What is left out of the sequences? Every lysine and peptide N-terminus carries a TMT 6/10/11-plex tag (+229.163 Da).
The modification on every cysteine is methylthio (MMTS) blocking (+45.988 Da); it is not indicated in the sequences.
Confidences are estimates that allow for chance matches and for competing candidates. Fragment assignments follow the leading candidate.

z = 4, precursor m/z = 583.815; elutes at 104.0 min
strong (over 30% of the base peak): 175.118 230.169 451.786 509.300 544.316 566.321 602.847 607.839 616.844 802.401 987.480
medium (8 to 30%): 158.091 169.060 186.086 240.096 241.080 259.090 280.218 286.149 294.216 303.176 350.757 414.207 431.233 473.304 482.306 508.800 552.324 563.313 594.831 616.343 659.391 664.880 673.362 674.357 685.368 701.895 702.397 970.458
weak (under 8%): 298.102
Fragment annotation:
m/z 158.091: y1-NH3
m/z 175.118: y1
m/z 186.086: internal-GQ
m/z 230.169: intact tag
m/z 241.080: internal-EE-H2O
m/z 259.090: internal-EE
m/z 286.149: y2-NH3
m/z 294.216: b1^2
m/z 303.176: y2
m/z 350.757: b2^2
m/z 414.207: y3-NH3
m/z 431.233: y3
m/z 451.786: b4^2
m/z 509.300: b5^2
m/z 544.316: y4
m/z 566.321: b6^2
m/z 607.839: b7-H2O^2
m/z 616.844: b7^2
m/z 673.362: y5
m/z 701.895: b9^2
m/z 702.397: b9^2 M+1
m/z 802.401: y6
m/z 970.458: y8-NH3
m/z 987.480: y8
Rank 1: KLSDDNTIGQEEIQQR - confident
Mods: only the fixed ones; Elemental formula: C92[13C]8H168N26[15N]2O35; Share of listed intensity explained: 77%; Precursor neutral mass: 2331.231 Da; Order taken from the database: S3-D4

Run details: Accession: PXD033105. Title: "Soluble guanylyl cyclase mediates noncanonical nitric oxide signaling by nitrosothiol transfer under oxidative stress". The study's record names Mus musculus and Rattus norvegicus. Proteins were cut into peptides with trypsin. Spectra from Q Exactive HF.